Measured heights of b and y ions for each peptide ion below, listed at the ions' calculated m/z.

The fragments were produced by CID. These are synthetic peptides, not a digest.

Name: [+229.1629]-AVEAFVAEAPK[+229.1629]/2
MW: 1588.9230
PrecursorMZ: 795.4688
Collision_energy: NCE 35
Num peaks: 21
301.207 14 b1
372.726 2 y5++
376.276 24 y1
400.276 16 b2
473.328 100 y2
529.318 35 b3
531.313 4 y8++
544.366 42 y3
600.355 29 b4
673.408 21 y4
744.445 43 y5
747.424 43 b5
843.514 22 y6
846.492 40 b6
917.529 26 b7
990.582 13 y7
1046.572 28 b8
1061.619 12 y8
1117.609 25 b9
1190.662 5 y9
1289.730 3 y10

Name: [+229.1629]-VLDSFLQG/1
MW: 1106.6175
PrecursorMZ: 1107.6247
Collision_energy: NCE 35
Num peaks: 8
329.239 5 b1
442.323 9 b2
557.350 61 b3
644.382 21 b4
779.393 3 y7
791.450 63 b5
904.534 92 b6
1032.593 100 b7

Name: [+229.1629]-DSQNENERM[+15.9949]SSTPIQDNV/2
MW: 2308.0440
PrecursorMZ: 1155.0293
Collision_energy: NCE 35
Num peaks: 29
345.197 16 b1
432.229 2 b2
475.215 5 y4
560.288 5 b3
674.331 9 b4
685.352 29 y6
786.399 5 y7
803.373 18 b5
812.857 5 b12++
917.416 20 b6
917.926 9 b14++
981.955 25 b15++
982.934 4 y17++
1039.468 100 b16++
1046.459 30 b7
1096.490 48 b17++
1107.499 4 y10
1202.560 11 b8
1263.600 12 y11
1349.595 2 b9
1392.642 2 y12
1436.627 4 b10
1506.685 9 y13
1523.659 4 b11
1624.707 16 b12
1635.728 2 y14
1749.771 2 y15
1834.844 4 b14
1964.861 14 y17

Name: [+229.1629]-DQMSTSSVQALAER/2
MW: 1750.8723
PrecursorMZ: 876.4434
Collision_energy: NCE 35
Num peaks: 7
345.197 50 b1
473.256 50 b2
604.296 50 b3
1148.591 50 y11
1279.631 50 y12
1407.690 100 y13
1577.768 50 b13

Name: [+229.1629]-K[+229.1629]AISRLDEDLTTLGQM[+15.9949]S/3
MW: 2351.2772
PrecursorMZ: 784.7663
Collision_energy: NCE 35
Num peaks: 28
253.085 8 y2
381.144 2 y3
386.278 2 b3++
438.165 10 y4
507.845 2 b5++
551.249 10 y5
564.387 2 b6++
587.428 2 b1
621.900 36 b7++
652.297 12 y6
658.465 18 b2
686.422 11 b8++
743.935 100 b9++
747.859 2 y13++
753.345 12 y7
771.549 2 b3
791.375 1 y14++
800.477 18 b10++
847.917 2 y15++
851.001 49 b11++
858.581 2 b4
866.429 5 y8
883.435 11 y16++
901.525 52 b12++
958.067 100 b13++
986.578 54 b14++
1050.607 95 b15++
1110.498 2 y10

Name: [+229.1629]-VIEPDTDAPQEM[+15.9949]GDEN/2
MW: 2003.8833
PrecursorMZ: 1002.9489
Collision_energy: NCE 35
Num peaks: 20
329.239 3 b1
434.152 1 y4
442.323 9 b2
571.365 28 b3
581.187 4 y5
710.230 4 y6
783.445 7 b5
884.493 6 b6
935.341 78 y8
1070.557 100 b8
1121.405 3 y10
1167.609 1 b9
1222.453 2 y11
1295.668 8 b10
1424.711 7 b11
1434.533 16 y13
1563.575 7 y14
1571.746 5 b12
1676.659 1 y15
1743.794 1 b14

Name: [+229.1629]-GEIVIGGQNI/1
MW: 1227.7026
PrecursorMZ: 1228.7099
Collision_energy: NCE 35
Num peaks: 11
416.234 32 b2
529.318 51 b3
601.330 3 y6
628.387 99 b4
700.399 2 y7
741.471 100 b5
798.492 35 b6
813.483 1 y8
855.514 23 b7
983.572 57 b8
1097.615 62 b9

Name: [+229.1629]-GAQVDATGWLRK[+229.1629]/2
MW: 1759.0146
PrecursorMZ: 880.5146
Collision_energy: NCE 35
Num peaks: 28
287.192 3 b1
358.229 6 b2
376.276 14 y1
486.287 14 b3
495.308 1 y6++
530.827 31 y7++
532.377 5 y2
585.356 10 b4
588.340 4 y8++
645.461 5 y3
692.880 15 b11++
700.383 100 b5
701.904 46 y10++
737.422 3 y11++
771.420 8 b6
831.540 7 y4
872.468 37 b7
888.562 6 y5
929.489 3 b8
989.609 6 y6
1060.646 91 y7
1115.568 6 b9
1175.673 12 y8
1228.652 3 b10
1274.742 7 y9
1384.753 12 b11
1402.800 9 y10
1473.838 2 y11

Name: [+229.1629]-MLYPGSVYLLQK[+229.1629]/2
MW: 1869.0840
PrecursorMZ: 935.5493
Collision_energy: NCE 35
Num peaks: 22
361.211 20 b1
376.276 7 y1
474.295 39 b2
504.334 9 y2
617.418 13 y3
637.358 65 b3
730.502 7 y4
734.411 1 b4
791.432 2 b5
878.464 5 b6
893.566 14 y5
977.533 7 b7
992.634 4 y6
1079.666 3 y7
1136.688 5 y8
1140.596 6 b8
1233.740 100 y9
1253.680 7 b9
1366.764 7 b10
1396.804 21 y10
1494.823 5 b11
1509.888 10 y11

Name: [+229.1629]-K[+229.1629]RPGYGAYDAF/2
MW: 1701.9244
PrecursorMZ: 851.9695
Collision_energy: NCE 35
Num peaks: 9
559.348 1 b6++
586.251 2 y5
587.428 2 b1
594.866 1 b7++
676.398 3 b8++
733.911 100 b9++
743.529 3 b2
769.430 5 b10++
960.410 3 y9

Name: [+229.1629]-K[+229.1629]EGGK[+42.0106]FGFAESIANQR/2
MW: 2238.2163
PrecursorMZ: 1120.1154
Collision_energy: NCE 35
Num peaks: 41
417.220 5 y3
488.258 17 y4
546.775 2 y10++
587.428 61 b1
601.342 9 y5
620.309 3 y11++
676.392 22 b8++
688.374 100 y6
705.362 1 y12++
711.911 13 b9++
716.471 65 b2
733.873 2 y13++
762.384 8 y14++
773.492 16 b3
776.432 40 b10++
817.416 21 y7
819.948 37 b11++
826.905 2 y15++
830.514 17 b4
876.490 7 b12++
888.453 34 y8
912.009 21 b13++
969.030 30 b14++
1000.619 58 b5
1033.060 30 b15++
1035.522 22 y9
1092.543 58 y10
1147.688 33 b6
1204.709 23 b7
1239.612 39 y11
1351.777 34 b8
1409.717 9 y12
1422.815 27 b9
1466.739 15 y13
1523.760 69 y14
1551.857 56 b10
1638.889 12 b11
1652.803 33 y15
1751.973 13 b12
1823.010 10 b13
1937.053 6 b14

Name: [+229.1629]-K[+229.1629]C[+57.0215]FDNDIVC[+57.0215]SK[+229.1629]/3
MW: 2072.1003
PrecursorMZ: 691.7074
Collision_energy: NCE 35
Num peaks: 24
312.173 2 y3++
374.233 1 b2++
376.276 6 y1
447.767 3 b3++
463.308 15 y2
505.281 59 b4++
562.302 10 b5++
587.428 2 b1
619.816 100 b6++
623.338 42 y3
663.832 1 y9++
676.358 45 b7++
722.407 31 y4
725.892 43 b8++
805.907 10 b9++
835.491 30 y5
849.423 2 b10++
950.518 10 y6
1009.554 2 b4
1064.561 17 y7
1179.588 1 y8
1238.624 3 b6
1351.708 2 b7
1450.776 2 b8

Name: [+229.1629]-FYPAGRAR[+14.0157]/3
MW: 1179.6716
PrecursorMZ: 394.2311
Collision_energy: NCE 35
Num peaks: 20
130.589 6 y2++
189.135 18 y1
208.640 2 y3++
237.151 6 y4++
260.172 12 y2
272.669 6 y5++
321.196 23 y6++
377.239 27 b1
402.727 18 y7++
416.273 3 y3
461.261 34 b6++
473.294 6 y4
496.779 14 b7++
540.302 100 b2
544.331 4 y5
637.355 1 b3
641.384 13 y6
708.392 4 b4
765.413 2 b5
804.448 1 y7